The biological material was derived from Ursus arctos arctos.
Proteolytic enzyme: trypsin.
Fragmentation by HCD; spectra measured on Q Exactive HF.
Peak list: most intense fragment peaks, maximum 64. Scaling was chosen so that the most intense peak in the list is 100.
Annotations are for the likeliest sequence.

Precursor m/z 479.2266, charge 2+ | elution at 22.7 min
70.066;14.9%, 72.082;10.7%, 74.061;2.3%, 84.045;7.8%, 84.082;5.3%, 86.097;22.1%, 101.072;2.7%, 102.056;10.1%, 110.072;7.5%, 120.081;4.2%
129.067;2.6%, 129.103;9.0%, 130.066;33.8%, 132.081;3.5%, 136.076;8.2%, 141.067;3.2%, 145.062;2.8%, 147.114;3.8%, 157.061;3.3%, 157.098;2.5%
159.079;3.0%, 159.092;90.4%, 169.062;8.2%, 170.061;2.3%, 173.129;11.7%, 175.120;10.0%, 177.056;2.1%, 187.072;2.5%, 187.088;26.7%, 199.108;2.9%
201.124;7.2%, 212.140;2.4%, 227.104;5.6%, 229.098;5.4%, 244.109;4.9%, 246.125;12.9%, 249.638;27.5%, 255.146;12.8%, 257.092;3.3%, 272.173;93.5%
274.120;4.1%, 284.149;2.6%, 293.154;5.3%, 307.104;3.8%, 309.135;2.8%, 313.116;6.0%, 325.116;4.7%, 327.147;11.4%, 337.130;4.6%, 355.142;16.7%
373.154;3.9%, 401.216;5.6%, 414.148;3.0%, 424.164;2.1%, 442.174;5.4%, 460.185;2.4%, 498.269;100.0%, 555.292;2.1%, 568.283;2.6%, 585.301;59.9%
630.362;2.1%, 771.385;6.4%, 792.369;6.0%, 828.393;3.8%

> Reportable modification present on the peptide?
None to report.

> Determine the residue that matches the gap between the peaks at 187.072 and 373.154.
Difference 186.082, in line with tryptophan (W) (residue mass 186.079).

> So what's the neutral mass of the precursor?
Multiplying (m/z − 1.00728) by 2 gives a neutral mass of 956.439 Da.

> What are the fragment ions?
175.120 is y1 +R, 272.173 is y2 +P, 401.216 is y3 +E, 498.269 is y4 +P, 249.638 is y4^2, 585.301 is y5 +S, 293.154 is y5^2, 771.385 is y6 +W, 187.072 is b2 +EG, 373.154 is b3 +W, 460.185 is b4 +S, 255.146 is y2-NH3, 284.149 is y5-H2O^2, 169.062 is b2-H2O, 355.142 is b3-H2O, 442.174 is b4-H2O, 102.056 is a1, 159.079 is a2, 199.108 is PE-CO internal, 227.104 is PE internal, 244.109 is GW internal, 246.125 is WS-CO internal, 274.120 is WS internal, 70.066 is immonium P, 84.045 is immonium E-H2O, 159.092 is immonium W

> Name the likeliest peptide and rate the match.
EGWSPEPR (near certain, 99%)

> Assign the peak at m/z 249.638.
That's y4^2 at m/z 249.638, in other words the last 4 residues (PEPR), charge 2+.

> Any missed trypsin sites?
Zero.